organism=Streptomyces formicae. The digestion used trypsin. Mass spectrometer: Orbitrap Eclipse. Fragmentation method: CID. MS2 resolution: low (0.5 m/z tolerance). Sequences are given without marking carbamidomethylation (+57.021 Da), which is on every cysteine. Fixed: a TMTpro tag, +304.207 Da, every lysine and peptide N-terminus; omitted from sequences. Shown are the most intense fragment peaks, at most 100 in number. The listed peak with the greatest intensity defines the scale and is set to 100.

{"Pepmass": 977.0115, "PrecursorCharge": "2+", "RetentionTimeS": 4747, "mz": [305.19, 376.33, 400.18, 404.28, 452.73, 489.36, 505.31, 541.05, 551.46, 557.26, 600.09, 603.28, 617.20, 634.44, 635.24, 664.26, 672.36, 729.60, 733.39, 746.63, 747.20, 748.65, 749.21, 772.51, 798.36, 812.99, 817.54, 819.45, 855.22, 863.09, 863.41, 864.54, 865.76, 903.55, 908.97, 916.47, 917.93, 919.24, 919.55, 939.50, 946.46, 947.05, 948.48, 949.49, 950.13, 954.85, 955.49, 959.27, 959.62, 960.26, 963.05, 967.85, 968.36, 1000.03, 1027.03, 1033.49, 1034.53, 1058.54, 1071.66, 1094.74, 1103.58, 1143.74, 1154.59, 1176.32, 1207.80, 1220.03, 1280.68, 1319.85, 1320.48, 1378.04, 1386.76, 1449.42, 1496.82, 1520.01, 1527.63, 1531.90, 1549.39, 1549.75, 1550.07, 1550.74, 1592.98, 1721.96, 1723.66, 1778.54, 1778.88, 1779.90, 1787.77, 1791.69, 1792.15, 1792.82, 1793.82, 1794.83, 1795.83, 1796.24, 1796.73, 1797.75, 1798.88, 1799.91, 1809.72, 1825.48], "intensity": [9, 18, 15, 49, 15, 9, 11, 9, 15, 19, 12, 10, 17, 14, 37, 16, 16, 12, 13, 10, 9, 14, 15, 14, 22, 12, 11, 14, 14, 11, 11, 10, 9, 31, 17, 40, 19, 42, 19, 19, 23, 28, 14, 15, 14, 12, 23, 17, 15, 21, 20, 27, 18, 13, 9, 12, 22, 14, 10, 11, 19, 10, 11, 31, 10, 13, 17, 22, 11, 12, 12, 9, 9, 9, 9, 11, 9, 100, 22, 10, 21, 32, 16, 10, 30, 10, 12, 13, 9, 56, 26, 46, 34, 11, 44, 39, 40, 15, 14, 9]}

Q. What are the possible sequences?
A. VTNGTSGIWVGSEWR
P(correct): 0.99

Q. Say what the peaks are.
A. 634.44 [y5]; 733.39 [y6]; 919.24 [y7]; 1176.32 [y10]; 1549.75 [y14]; 404.28 [b1]; 505.31 [b2]; 1034.53 [b8]; 1319.85 [b10]; 1592.98 [b13]; 1778.88 [b14]; 617.20 [y5-NH3]; 903.55 [b7-H2O]; 376.33 [a1]; 967.85 [p-H2O^2+]; 1779.90 [b14 isotope]

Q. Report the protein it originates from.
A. Lipoprotein (KY5_5145, A0A291QFC6), residues 99 to 113.